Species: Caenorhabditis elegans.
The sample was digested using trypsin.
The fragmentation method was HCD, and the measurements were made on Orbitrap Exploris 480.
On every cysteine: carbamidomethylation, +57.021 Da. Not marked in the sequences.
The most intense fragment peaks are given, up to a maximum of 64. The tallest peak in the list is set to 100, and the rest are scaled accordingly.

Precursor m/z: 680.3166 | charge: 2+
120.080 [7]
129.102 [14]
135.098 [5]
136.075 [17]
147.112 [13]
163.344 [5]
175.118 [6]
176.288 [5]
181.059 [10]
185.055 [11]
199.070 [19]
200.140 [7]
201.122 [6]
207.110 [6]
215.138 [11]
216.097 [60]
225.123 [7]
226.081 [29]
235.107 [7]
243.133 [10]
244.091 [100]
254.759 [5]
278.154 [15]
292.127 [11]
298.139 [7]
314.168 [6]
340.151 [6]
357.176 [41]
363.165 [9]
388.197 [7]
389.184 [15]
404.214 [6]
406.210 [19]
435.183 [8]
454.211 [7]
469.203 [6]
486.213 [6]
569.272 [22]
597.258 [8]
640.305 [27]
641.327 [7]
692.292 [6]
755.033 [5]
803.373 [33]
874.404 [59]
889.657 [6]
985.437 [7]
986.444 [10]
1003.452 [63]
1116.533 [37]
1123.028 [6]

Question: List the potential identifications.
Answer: NELEAYAYQMK (99%)

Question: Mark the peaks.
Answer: y1 (147.112); y2 (278.154); y3 (406.210); y4 (569.272); y5 (640.305); y6 (803.373); y7 (874.404); y8 (1003.452); y9 (1116.533); b2 (244.091); b3 (357.176); b4 (486.213); y1-H2O (129.102); y3-H2O (388.197); y3-NH3 (389.184); y8-H2O (985.437); b2-H2O (226.081); b3-NH3 (340.151); a2 (216.097); int EL-CO (215.138); int EL-H2O (225.123); int AY (235.107); int EL (243.133); int YQ (292.127); int LEA (314.168); int AYQ (363.165); int EAYA (435.183); int AYAY (469.203); imm Y (136.075)

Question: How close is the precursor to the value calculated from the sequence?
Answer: The theoretical m/z is 680.3161, which gives an error of +0.7 ppm.